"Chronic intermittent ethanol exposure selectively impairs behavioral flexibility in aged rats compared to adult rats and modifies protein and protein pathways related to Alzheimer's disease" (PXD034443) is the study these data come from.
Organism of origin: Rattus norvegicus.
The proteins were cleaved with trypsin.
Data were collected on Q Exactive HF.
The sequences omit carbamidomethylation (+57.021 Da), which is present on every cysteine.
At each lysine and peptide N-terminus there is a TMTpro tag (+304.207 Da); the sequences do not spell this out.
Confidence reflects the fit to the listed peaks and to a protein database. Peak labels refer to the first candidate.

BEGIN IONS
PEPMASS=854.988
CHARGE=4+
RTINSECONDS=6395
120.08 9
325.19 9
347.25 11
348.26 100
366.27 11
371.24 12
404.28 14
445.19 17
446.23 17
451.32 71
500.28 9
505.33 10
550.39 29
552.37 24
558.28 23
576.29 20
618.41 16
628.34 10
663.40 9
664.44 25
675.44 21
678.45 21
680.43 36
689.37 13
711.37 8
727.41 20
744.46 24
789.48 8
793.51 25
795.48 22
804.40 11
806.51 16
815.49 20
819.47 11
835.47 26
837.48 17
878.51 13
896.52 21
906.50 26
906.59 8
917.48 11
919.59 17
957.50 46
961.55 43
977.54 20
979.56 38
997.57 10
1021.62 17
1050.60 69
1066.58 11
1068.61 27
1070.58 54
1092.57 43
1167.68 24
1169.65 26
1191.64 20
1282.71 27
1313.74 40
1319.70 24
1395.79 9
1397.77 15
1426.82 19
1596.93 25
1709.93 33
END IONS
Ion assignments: y1 +K at 451.32; y2 +V at 550.39; y3 +Q at 678.45; y4 +Q at 806.51; y5 +L at 919.59; b1 +V at 404.28; b2 +T at 505.33; b3 +L at 618.41; b4 +G at 675.44; b5 +C at 835.47; b6 +A at 906.50; b7 +A at 977.54; b8 +D at 1092.57; b9 +V at 1191.64; b10 +Q at 1319.70; y4-17 at 789.48; a6 at 878.51; internal VQP at 325.19
Putative peptide: VTLGCAADVQPVQTGLDLLEILQQVK
Est. probability: 99%
PTMs: only the fixed ones
Chemical formula: C139[13C]14H260N34[15N]4O46S
Calculated mass: 3415.9246 Da
Share of listed intensity explained: 27%
Backbone bonds with an ion: 15 of 25
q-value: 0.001
Neutral mass: 3415.923 Da
Cleavage: one end was not made by the enzyme
Order not shown by the fragments: P11-I21